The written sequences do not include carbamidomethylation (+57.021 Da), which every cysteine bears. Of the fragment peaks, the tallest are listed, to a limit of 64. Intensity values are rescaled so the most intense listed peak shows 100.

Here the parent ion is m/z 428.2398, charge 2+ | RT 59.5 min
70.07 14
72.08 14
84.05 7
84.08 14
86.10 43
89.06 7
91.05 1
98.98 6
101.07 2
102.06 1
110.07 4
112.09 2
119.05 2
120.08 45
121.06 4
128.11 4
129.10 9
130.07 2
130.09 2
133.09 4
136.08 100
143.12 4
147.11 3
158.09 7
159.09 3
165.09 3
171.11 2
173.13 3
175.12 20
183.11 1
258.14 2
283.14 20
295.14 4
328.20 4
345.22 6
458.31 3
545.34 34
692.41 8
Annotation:
175.12,y1 +R
345.22,y3 +GI
458.31,y4 +L
545.34,y5 +S
692.41,y6 +F
158.09,y1-NH3
328.20,y3-NH3
283.14,a2
143.12,internal LG-CO
171.11,internal LG
258.14,internal SLG
86.10,imm. L/I
112.09,imm. R-NH3
120.08,imm. F
136.08,imm. Y
Peptide: YFSLGIR
Confidence in the match: near certain, 99%
Formula: C41H62N10O10
Intensity explained: 73%
Cleavages seen: 5 of 6
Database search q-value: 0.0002

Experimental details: Sample: Arabidopsis thaliana. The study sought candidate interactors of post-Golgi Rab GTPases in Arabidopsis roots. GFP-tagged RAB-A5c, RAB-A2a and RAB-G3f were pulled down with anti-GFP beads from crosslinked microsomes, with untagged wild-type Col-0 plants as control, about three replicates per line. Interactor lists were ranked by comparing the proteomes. Conditions of this sample: strain: Col-0; material: roots; treatment: naphthyl acetic acid; dose: 5 µM; time: 3 days after treatment (17 days growth); medium: 0.3x Murashige and Skoog, 1% sucrose, liquid; extract: anti-GFP co-immunoprecipitation of crosslinked microsomes. Digested with trypsin. MS instrument: Q Exactive.